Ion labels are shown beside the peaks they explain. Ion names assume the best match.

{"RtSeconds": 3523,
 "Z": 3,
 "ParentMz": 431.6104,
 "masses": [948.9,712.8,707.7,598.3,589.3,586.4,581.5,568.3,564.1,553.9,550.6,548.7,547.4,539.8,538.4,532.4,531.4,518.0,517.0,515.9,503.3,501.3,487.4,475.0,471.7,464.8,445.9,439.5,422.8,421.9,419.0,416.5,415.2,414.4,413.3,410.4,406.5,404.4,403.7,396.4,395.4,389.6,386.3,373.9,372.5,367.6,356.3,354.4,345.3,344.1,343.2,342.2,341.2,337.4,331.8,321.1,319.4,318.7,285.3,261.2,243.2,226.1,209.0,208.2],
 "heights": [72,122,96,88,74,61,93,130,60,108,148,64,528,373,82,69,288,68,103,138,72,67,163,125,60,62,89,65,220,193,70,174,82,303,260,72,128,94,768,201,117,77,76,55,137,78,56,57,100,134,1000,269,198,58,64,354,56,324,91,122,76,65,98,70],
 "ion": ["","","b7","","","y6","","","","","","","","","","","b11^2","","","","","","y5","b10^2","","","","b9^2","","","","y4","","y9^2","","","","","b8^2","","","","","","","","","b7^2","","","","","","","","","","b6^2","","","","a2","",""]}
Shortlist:
- RPLVGLAVAALGR (prob. 0.98)
Chemical formula: C58H105N19O14; Monoisotopic mass: 1291.8088 Da; Precursor error: +0.4 ppm; Share of listed intensity explained: 25%; Backbone bonds with an ion: 7 of 12; From protein: Isoform 2 of Guanylate kinase (Guk1, Q64520-2); Precursor neutral mass: 1291.809 Da; Order not fixed by the main ion series: R1-V4, G5-L6, G12-R13

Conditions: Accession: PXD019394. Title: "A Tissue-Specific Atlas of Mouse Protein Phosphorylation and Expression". The analysed material came from Mus musculus. Experimental condition: run type: fraction series; material: brain; extract: whole proteome, in-gel tryptic digest; fraction: 11. Digestion enzyme: trypsin. Spectra were acquired by CID fragmentation; the instrument was LTQ Orbitrap. Fragment m/z values are accurate only to about 0.5.